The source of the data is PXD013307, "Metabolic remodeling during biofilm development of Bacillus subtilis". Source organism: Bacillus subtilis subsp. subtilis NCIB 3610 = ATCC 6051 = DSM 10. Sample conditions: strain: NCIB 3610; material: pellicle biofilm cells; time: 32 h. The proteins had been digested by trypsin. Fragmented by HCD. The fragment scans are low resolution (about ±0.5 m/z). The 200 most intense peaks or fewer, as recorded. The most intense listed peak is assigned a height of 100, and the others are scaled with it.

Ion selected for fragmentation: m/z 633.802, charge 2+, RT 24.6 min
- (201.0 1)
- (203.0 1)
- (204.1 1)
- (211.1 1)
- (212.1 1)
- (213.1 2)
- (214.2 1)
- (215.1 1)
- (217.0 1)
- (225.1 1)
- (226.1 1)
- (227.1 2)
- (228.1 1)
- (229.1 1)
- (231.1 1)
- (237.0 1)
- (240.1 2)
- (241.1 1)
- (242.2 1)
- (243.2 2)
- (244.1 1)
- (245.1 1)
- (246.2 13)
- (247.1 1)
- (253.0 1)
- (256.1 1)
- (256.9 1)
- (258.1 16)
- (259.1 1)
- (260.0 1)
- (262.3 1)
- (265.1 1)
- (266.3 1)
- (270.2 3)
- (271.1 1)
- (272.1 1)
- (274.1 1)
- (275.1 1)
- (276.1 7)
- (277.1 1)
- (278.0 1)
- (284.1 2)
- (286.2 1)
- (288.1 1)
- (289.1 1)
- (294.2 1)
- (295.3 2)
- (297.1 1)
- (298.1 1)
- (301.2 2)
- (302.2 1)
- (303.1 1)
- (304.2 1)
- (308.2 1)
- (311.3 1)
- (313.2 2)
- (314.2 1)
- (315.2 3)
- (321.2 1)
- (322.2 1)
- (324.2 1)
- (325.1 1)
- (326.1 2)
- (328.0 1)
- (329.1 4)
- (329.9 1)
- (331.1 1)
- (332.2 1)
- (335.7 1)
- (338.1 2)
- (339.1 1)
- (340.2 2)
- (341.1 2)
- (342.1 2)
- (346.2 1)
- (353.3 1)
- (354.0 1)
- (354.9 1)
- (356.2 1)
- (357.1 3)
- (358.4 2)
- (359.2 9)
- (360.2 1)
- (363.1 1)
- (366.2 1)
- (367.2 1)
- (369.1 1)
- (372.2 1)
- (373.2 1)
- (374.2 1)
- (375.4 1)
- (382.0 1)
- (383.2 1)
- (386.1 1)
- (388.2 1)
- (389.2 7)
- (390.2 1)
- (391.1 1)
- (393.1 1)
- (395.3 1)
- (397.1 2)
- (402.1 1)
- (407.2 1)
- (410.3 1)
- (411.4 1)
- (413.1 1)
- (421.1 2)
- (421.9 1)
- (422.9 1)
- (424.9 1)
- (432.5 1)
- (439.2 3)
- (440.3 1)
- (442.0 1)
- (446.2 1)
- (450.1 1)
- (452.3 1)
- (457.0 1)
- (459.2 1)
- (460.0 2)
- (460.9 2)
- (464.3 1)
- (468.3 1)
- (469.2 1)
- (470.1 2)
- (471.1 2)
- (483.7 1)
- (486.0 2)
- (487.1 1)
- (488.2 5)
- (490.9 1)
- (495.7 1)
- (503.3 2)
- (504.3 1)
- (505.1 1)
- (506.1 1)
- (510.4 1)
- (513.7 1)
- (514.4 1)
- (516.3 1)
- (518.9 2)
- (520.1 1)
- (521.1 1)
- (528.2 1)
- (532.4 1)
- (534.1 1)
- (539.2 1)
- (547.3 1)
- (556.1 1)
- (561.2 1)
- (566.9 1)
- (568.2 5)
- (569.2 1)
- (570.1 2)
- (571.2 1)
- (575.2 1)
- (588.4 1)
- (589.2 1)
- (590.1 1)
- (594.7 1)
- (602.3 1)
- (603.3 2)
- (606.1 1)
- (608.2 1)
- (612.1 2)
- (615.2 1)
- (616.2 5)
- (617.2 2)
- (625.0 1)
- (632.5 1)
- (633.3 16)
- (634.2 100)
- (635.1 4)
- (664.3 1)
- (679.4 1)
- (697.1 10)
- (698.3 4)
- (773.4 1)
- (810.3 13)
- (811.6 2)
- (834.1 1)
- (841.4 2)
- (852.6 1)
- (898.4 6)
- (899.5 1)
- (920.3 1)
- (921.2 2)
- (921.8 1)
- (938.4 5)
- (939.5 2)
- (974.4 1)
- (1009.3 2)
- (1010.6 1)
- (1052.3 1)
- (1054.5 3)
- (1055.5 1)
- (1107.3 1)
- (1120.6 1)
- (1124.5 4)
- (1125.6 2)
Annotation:
338.1	y2
439.2	y3
568.2	y4
697.1	y5
810.3	y6
938.4	y7
1009.3	y8
1124.5	y9
258.1	b3
329.1	b4
570.1	b6
240.1	b3-H2O
440.3	y3 isotope
569.2	y4 isotope
571.2	b6 isotope
698.3	y5 isotope
939.5	y7 isotope
1125.6	y9 isotope
Interpretation: AADAQLEETYR
Match confidence: near certain
PTMs: none; Formula: C53H83N15O21; Calculated monoisotopic mass: 1265.5888 Da; Explained intensity: 18%; Cleavages seen: 8 of 10; Protein: ADP-dependent (S)-NAD(P)H-hydrate dehydratase (nnrD, P94368); Location: 87-97